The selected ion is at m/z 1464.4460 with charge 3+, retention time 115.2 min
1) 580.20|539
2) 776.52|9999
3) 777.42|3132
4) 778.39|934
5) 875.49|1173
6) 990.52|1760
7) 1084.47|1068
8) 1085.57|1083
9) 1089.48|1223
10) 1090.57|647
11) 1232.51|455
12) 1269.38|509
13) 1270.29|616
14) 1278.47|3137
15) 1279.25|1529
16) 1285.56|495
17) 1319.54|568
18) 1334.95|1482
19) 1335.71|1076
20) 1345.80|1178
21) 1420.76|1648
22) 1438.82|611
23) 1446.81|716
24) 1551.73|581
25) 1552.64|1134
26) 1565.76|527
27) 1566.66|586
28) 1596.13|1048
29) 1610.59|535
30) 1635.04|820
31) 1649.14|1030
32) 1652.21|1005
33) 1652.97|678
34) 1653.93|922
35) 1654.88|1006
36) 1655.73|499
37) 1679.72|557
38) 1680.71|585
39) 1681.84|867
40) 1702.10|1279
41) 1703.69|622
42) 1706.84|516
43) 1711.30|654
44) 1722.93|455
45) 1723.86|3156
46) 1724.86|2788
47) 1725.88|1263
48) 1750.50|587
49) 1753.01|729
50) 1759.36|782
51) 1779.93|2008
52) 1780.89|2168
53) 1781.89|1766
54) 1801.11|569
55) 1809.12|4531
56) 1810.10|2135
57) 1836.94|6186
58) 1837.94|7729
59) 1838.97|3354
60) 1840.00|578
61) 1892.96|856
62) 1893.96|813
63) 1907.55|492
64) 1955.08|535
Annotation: 580.20 [y2]; 776.52 [y4]; 875.49 [y5]; 990.52 [y6]; 1089.48 [y7]; 1278.47 [y20++]; 1334.95 [y21++]; 1420.76 [y23++]; 1084.47 [b6]; 1438.82 [b9]; 1551.73 [b10]; 1723.86 [b12]; 1836.94 [b13]; 1652.21 [b26++]; 1759.36 [b28++]; 1269.38 [y20-H2O++]; 1706.84 [b12-NH3]; 777.42 [y4 isotope]; 1090.57 [y7 isotope]; 1724.86 [b12 isotope]; 1837.94 [b13 isotope]
Candidates, best first: {"(tmtpro)-NQFQDFPEQLTALPALETINLEENEIVDVPVEK(tmtpro)": "90%"}
Modified residues: a TMTpro tag on the N-terminus and a TMTpro tag on K33; Elemental formula: C185[13C]14H314N42[15N]4O64; Monoisotopic mass: 4390.3081 Da; Explained intensity: 53%; Protein match: Leucine-rich repeat-containing protein 20 (LRRC20, Q8TCA0); Neutral mass: 4390.316 Da; Order not fixed by the main ion series: N1-F6, P7-Q9, T11-A12, P14-I26, P30-V31, E32-K33

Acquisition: Sample organism: Homo sapiens. Digestion: trypsin. Mass spectrometer: Orbitrap Eclipse. Fragmentation method: CID. The fragment scans are low resolution (about ±0.5 m/z).